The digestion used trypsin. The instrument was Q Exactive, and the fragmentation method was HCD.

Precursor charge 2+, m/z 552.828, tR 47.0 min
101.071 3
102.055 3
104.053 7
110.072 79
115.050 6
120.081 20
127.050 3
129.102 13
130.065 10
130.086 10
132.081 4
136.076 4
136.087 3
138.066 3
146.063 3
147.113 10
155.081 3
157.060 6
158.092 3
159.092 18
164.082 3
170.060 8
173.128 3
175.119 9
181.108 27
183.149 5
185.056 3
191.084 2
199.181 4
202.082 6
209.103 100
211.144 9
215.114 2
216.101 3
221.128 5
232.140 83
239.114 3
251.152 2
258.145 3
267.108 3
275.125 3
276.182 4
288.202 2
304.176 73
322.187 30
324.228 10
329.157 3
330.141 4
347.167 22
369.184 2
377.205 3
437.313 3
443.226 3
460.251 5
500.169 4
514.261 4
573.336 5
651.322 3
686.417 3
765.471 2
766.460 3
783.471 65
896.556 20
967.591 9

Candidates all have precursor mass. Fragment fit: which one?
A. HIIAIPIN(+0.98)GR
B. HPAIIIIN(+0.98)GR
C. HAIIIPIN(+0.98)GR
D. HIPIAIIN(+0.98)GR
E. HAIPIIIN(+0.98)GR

E, sequence HAIPIIIN(+0.98)GR. A count of matched b and y ions gives 6 for A, 7 for B, 9 for C, 7 for D and 11 for E.

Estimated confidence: 0.99
Fragment annotation:
mz,ion
110.072,imm H
158.092,y1-17
175.119,y1
181.108,a2
183.149,IP-28 internal
209.103,b2
211.144,IP internal
215.114,y2-17
232.140,y2
304.176,b3-18
322.187,b3
324.228,IPI internal
329.157,y3-18
330.141,y3-17
347.167,y3
437.313,IPII internal
443.226,y4-17
460.251,y4
573.336,y5
686.417,y6
783.471,y7
896.556,y8
967.591,y9